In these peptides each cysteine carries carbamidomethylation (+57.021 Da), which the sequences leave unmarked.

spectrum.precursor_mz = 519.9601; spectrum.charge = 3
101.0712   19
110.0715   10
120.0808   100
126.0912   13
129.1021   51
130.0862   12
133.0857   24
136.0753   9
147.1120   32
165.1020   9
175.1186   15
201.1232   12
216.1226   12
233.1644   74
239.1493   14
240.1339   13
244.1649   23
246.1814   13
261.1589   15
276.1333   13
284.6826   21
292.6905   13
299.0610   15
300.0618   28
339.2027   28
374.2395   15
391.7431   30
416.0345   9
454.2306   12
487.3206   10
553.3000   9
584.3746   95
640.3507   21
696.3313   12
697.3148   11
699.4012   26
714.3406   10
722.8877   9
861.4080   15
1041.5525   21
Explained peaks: 147.11 is y1 +K; 246.18 is y2 +V; 374.24 is y3 +Q; 487.32 is y4 +L; 244.16 is y4²⁺; 584.37 is y5 +P; 292.69 is y5²⁺; 699.40 is y6 +D; 1041.55 is y9 +DQV; 722.89 is y12²⁺ +FQK; 261.16 is b2 +LF; 129.10 is y1-H2O; 130.09 is y1-NH3; 640.35 is y11-H2O²⁺; 233.16 is a2; 276.13 is internal-FQ; 339.20 is internal-PLQ; 454.23 is internal-DPLQ; 101.07 is imm Q; 120.08 is imm F
Best candidate: LFQKDQVDPLQVK, almost certain
Formula: C71H116N18O21
Calculated mass: 1556.8562 Da
Mass error: +1.4 ppm
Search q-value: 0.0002

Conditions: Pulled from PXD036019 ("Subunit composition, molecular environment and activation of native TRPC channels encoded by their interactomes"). Organisms in this study: Mus musculus and Rattus norvegicus. The study characterises the subunit composition and interactomes of native TRPC channel complexes in rodent brain by affinity purification of solubilised plasma membrane fractions with TRPC isoform-specific antibodies, followed by LC-MS/MS. Purifications from rat and mouse brain use different detergents, and purifications from TRPC knockout mouse brains serve as specificity controls. Brain plasma membrane-enriched fractions solubilised in ComplexioLyte CL-47 or CL-91; anti-TRPC antibody affinity purification on Dynabeads; SDS-PAGE, lanes split at 50 kDa, in-gel tryptic digest; nanoLC C18, positive-mode DDA on LTQ Orbitrap XL or Q Exactive HF-X. Enzymatic digestion was performed using trypsin.